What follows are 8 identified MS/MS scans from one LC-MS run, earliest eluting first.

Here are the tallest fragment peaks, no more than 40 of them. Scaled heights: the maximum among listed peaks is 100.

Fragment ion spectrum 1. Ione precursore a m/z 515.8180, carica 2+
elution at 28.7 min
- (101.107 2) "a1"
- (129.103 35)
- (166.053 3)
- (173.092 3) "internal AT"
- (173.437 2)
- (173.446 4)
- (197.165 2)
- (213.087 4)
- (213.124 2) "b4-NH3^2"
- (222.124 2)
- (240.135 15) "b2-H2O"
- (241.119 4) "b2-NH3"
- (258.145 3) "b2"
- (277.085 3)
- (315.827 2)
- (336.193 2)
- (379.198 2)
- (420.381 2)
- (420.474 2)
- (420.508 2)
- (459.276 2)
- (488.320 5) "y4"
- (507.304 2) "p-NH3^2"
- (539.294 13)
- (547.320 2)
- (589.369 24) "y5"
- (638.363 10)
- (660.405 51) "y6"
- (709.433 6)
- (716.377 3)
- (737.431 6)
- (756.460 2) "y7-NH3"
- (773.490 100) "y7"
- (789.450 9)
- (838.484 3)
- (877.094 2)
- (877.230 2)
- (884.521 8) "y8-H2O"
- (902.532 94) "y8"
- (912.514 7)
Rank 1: KELATVRTI
ID confidence: very strong, 99%
Calculated mass: 1029.6182 Da | Mass error: +3.1 ppm | Share of listed intensity explained: 71% | From protein: Large ribosomal subunit protein uL6 (RPL9, P32969) | Residues: 65-73 | Taxon: Homo sapiens

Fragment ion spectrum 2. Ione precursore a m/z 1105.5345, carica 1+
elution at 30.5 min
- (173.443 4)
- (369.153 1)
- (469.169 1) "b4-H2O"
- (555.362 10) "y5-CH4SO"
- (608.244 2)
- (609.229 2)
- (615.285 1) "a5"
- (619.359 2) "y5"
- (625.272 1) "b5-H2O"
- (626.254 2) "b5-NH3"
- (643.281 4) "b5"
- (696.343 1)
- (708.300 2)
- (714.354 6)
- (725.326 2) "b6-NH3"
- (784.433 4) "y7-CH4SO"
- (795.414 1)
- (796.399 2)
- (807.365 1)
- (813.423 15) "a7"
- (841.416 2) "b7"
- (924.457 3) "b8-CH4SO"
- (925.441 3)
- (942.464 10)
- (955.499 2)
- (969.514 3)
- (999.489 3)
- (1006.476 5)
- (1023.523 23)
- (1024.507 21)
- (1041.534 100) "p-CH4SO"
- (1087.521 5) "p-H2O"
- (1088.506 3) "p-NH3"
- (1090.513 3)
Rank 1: QENDRVVM[+15.9949]V
ID confidence: strong, 90%
Calculated mass: 1104.5234 Da | Mass error: +3.5 ppm | Share of listed intensity explained: 62% | From protein: Tight junction protein 2 (TJP2, Q9UDY2) | Residues: 80-88 | Taxon: Homo sapiens

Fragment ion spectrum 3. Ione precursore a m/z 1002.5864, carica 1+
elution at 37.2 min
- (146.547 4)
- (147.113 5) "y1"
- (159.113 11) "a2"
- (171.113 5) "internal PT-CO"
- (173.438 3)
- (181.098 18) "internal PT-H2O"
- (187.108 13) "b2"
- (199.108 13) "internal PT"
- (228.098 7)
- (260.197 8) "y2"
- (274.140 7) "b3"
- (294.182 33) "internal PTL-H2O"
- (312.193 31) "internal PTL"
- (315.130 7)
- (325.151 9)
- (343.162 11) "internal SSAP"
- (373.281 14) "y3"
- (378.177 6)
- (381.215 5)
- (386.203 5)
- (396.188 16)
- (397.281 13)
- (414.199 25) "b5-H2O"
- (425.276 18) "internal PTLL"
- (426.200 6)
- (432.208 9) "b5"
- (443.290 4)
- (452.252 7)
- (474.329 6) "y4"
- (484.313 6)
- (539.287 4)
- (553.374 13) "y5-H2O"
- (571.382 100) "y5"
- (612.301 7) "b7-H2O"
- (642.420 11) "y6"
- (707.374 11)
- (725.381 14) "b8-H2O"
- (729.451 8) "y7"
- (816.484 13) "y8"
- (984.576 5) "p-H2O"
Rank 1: SVSSAPTLLK
ID confidence: very strong, 99%
Calculated mass: 1001.5757 Da | Mass error: +3.4 ppm | Share of listed intensity explained: 78% | From protein: Ras-responsive element-binding protein 1 (RREB1, Q92766) | Residues: 1074-1083 | Taxon: Homo sapiens

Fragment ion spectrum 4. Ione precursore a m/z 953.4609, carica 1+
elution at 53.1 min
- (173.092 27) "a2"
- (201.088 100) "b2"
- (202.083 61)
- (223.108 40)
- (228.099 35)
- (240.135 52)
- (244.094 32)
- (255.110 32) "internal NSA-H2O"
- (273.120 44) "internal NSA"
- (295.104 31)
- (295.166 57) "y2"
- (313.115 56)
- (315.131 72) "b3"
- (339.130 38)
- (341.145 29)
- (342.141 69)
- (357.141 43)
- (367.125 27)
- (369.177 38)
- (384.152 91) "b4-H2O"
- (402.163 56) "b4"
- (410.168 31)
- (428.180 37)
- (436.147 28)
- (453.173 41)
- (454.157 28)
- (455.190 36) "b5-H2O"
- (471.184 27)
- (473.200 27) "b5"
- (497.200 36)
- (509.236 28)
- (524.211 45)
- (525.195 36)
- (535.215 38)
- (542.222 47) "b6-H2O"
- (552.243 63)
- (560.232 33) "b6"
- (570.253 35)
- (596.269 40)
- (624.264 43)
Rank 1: AENSASVYI
ID confidence: very strong, 99%
Calculated mass: 952.4502 Da | Mass error: +3.6 ppm | Share of listed intensity explained: 36% | From protein: Cullin-3 (CUL3, Q13618) | Residues: 226-234 | Taxon: Homo sapiens

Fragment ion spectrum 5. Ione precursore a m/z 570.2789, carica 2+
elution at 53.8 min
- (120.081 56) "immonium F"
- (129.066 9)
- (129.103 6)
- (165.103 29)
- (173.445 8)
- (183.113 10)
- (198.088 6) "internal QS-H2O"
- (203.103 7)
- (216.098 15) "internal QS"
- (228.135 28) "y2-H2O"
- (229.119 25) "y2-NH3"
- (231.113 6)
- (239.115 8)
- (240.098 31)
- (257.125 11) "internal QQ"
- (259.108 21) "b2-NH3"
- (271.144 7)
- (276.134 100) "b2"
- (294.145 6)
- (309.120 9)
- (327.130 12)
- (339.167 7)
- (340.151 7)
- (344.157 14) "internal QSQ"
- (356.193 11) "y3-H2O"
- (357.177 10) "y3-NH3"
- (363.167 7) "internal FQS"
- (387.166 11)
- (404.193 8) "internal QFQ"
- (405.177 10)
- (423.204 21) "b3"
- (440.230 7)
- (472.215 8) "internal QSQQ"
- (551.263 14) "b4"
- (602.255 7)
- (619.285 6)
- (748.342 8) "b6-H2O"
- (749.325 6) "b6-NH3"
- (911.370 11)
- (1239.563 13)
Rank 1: FQFQSQQQV
ID confidence: strong, 90%
Calculated mass: 1138.5407 Da | Mass error: +2.2 ppm | Share of listed intensity explained: 62% | From protein: Microfibrillar-associated protein 2 (MFAP2, P55001) | Residues: 62-70 | Taxon: Homo sapiens

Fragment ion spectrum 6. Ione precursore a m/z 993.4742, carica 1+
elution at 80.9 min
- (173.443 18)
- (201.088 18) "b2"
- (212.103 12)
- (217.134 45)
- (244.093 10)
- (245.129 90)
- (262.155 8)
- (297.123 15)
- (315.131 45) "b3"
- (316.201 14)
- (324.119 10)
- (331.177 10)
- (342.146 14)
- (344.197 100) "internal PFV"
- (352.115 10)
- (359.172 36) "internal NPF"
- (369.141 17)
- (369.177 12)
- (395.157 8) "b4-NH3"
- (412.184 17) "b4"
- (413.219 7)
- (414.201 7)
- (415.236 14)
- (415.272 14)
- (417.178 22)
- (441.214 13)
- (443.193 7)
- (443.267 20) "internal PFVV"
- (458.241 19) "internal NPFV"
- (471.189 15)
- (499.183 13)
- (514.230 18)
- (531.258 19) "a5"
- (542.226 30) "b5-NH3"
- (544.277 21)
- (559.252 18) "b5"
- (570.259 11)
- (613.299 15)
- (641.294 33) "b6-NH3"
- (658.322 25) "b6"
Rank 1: AENPFVVSM
ID confidence: very strong, 99%
Calculated mass: 992.4637 Da | Mass error: +3.2 ppm | Share of listed intensity explained: 46%

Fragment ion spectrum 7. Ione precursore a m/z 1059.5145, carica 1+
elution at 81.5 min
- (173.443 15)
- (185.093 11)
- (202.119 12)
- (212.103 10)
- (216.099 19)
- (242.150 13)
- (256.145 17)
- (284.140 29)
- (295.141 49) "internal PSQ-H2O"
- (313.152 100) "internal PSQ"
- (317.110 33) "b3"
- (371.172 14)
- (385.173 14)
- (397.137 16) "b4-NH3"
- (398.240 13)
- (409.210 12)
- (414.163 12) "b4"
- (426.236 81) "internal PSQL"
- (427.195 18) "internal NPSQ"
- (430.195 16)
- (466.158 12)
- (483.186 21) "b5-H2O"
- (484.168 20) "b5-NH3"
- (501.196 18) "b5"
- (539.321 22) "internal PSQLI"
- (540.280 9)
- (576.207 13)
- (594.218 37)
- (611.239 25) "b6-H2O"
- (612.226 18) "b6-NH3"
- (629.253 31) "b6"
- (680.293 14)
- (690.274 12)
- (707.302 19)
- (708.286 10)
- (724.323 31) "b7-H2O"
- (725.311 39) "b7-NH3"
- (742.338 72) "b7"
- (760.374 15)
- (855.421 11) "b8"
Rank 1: SDNPSQLIW
ID confidence: very strong, 99%
Calculated mass: 1058.5033 Da | Mass error: +3.7 ppm | Share of listed intensity explained: 65% | From protein: 3-keto-steroid reductase/17-beta-hydroxysteroid dehydrogenase 7 (HSD17B7, P56937) | Residues: 160-168 | Taxon: Homo sapiens

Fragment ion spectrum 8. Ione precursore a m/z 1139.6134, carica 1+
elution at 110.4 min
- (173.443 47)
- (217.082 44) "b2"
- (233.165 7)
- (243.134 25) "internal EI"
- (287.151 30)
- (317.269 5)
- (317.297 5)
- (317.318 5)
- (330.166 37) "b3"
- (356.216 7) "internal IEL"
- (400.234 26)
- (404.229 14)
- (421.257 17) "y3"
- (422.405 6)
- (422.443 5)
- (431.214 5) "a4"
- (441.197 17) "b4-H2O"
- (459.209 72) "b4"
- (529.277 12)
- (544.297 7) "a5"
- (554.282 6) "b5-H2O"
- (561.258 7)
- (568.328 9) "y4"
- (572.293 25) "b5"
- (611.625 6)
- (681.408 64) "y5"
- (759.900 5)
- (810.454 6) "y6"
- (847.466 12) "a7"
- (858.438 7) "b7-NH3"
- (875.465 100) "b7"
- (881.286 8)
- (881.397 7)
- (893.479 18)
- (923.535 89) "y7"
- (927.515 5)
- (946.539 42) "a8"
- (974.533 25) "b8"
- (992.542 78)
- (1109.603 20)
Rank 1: SEIELFRVF
ID confidence: very strong, 99%
Calculated mass: 1138.6023 Da | Mass error: +3.4 ppm | Share of listed intensity explained: 66% | From protein: U5 small nuclear ribonucleoprotein 200 kDa helicase (SNRNP200, O75643) | Residues: 1010-1018 | Taxon: Homo sapiens

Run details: Sample origin: Homo sapiens. HLA class I immunopeptidome of a patient-derived epithelioid mesothelioma cell line, explored to find candidate tumor antigens (cancer testis antigens, endogenous retrovirus-derived and modified peptides) for vaccines. HLA-I peptides were immunoprecipitated from one cell line and fractionated into 10 pooled RP-HPLC fractions, each analysed by LC-MS/MS. Cryomilled cells lysed in IGEPAL buffer; HLA-I complexes captured with W6/32 antibody, eluted with 10% acetic acid, RP-HPLC fractionated into 48 fractions concatenated to 10; nanoLC C18 Orbitrap Fusion DDA, HCD, no enzyme. These peptides were analyzed without prior protease digestion. Measured on Orbitrap Fusion.